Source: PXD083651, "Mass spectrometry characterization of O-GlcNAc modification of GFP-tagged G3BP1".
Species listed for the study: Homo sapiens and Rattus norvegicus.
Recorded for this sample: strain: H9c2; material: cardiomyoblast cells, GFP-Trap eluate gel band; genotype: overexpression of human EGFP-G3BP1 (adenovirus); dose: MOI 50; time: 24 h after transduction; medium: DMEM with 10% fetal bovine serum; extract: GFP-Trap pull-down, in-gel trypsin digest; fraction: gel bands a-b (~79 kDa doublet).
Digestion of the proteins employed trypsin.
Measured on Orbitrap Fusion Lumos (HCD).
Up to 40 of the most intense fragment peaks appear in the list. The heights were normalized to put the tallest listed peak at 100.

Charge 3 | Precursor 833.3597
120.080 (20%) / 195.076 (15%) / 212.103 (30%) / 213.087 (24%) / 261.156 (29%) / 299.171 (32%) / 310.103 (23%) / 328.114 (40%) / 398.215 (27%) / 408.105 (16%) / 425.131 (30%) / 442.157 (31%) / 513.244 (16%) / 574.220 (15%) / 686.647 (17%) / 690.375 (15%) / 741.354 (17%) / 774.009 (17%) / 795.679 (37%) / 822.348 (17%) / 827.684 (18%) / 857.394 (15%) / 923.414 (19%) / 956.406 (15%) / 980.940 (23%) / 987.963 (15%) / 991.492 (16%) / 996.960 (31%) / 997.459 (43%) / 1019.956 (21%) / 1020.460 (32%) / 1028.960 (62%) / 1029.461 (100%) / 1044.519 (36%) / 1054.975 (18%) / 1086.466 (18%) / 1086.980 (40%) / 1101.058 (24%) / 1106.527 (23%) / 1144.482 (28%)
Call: NPDDPDMVDVFM[Oxidation]DHLDIDHNK [80%]; else NPDDPDM[Oxidation]VDVFMDHLDIDHNK [15%]
These differ only in where the modification sits.
Species: Homo sapiens | Measured neutral mass: 2497.057 Da
Ion assignments, taking the likeliest candidate: 120.080 = immonium F, 195.076 = b2-NH3, 212.103 = b2, 213.087 = int. PD, 261.156 = y2, 310.103 = b3-NH3, 328.114 = int. PDD, 398.215 = y3, 425.131 = b4-NH3, 442.157 = b4, 513.244 = y4, 741.354 = y6, 827.684 = precursor-NH3+++, 857.394 = y14++, 991.492 = y8, 996.960 = y17-CH4SO++, 997.459 = y17-CH4SO++ isotope, 1019.956 = y17-H2O++, 1020.460 = y17-NH3++, 1028.960 = y17++, 1029.461 = y17++ isotope, 1086.466 = y18++, 1106.527 = y9